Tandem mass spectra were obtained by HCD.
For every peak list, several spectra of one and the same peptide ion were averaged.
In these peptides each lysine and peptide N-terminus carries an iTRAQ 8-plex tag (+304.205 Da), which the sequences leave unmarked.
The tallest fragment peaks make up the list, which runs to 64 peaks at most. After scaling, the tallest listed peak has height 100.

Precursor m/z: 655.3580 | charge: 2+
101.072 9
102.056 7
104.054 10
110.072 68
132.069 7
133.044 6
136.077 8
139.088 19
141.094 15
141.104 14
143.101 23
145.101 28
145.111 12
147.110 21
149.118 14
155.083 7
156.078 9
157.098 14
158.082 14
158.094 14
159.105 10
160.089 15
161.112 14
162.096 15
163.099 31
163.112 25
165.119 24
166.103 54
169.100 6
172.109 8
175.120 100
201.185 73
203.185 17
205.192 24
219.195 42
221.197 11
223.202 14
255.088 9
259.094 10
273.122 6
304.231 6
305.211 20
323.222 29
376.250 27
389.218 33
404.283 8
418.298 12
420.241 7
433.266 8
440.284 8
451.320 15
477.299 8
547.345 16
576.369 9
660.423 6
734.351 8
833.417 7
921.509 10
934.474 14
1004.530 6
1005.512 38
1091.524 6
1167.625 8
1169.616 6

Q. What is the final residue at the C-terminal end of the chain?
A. Arginine, written R.

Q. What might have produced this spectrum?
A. ATVMVDVDR
Confidence: 0.99

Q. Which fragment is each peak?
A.
* 104.05 = M immonium
* 158.09 = y1-NH3
* 175.12 = y1
* 273.12 = y2-NH3
* 305.21 = tag ion
* 376.25 = b1
* 389.22 = y3
* 477.30 = b2
* 576.37 = b3
* 734.35 = y6
* 833.42 = y7
* 921.51 = b6
* 934.47 = y8

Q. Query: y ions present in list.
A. y1, y3, y6, y7 and y8.

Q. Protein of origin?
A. Pyrimidine-specific ribonucleoside hydrolase RihA (rihA, P41409), residues 288 to 296.

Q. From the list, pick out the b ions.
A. b1, b2, b3 and b6.